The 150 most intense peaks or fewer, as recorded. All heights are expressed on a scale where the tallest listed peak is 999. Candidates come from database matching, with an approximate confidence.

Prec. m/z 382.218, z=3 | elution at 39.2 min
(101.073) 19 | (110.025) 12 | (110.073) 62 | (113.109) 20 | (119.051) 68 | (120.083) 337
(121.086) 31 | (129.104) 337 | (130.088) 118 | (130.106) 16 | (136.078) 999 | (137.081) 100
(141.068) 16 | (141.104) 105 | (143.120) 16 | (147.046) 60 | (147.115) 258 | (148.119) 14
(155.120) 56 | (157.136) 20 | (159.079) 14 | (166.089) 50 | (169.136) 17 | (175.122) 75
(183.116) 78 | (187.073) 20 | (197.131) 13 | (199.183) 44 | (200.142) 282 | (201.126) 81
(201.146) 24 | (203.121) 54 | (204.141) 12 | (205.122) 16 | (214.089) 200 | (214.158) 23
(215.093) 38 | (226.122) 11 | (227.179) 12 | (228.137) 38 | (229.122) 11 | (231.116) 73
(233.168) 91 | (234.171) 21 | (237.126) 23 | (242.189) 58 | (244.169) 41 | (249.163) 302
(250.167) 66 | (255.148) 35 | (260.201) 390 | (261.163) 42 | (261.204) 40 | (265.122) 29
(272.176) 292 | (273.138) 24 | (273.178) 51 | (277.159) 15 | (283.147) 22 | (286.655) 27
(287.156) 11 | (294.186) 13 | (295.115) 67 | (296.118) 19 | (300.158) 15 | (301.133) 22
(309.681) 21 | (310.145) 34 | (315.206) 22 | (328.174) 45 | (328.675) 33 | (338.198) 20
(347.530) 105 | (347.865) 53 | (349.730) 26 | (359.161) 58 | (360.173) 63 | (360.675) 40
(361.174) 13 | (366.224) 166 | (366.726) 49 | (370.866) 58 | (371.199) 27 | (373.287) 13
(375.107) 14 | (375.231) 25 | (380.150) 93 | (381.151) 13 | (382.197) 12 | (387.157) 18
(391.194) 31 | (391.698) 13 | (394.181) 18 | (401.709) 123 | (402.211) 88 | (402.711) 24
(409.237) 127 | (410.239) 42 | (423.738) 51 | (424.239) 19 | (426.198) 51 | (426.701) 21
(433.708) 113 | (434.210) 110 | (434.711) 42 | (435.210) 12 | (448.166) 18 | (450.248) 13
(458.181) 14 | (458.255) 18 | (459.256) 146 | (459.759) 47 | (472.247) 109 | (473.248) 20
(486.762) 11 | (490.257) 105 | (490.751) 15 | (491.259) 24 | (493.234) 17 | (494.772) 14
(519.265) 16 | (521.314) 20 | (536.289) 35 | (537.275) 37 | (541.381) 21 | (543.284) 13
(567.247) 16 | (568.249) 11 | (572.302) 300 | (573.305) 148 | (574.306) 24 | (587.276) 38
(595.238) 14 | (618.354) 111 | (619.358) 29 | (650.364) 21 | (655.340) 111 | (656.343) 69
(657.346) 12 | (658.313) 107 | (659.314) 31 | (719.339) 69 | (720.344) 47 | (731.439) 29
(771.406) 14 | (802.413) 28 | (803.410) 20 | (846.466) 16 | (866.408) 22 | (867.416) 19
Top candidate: NIADIKDDIK
Est. probability: 0.99
Elemental formula: C49H85N13O18; Matched intensity: 28%; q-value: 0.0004; Measured neutral mass: 1143.632 Da; Residues the ladder does not order: N1-I2
Assigned peaks: y1-18 = 129.104 | y1-17 = 130.088 | y1-18+i = 130.106 | y1 = 147.115 | y1+i = 148.119 | a2 = 200.142 | a2+i = 201.146 | b2 = 228.137 | y2-18 = 242.189 | y2 = 260.201 | y2+i = 261.204 | internal IAD = 300.158 | y5(2+) = 309.681 | internal KDD = 359.161 | y6(2+) = 366.224 | y6(2+)+i = 366.726 | y3 = 375.231 | y7(2+) = 423.738 | y7(2+)+i = 424.239 | y8-18(2+) = 450.248 | y8(2+) = 459.256 | y8(2+)+i = 459.759 | y4-18 = 472.247 | y4-18+i = 473.248 | y4 = 490.257 | y4+i = 491.259 | y5 = 618.354 | y5+i = 619.358 | y6 = 731.439 | y7 = 846.466
Apparently also in the isolation window: YIFM(ox)YHPR (3+, m/z 381.53): y1 = 175.122 | y2 = 272.176 | b2 = 277.159 | y3 = 409.237 | y4 = 572.302 | y5 = 719.339 | y6 = 866.408

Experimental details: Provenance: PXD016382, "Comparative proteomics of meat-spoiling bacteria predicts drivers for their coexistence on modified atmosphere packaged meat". Recorded for this sample: material: bacterial cells; medium: meat simulation medium; time: exponential growth phase. The protease used was trypsin. Recorded with HCD fragmentation (instrument: Q Exactive HF-X).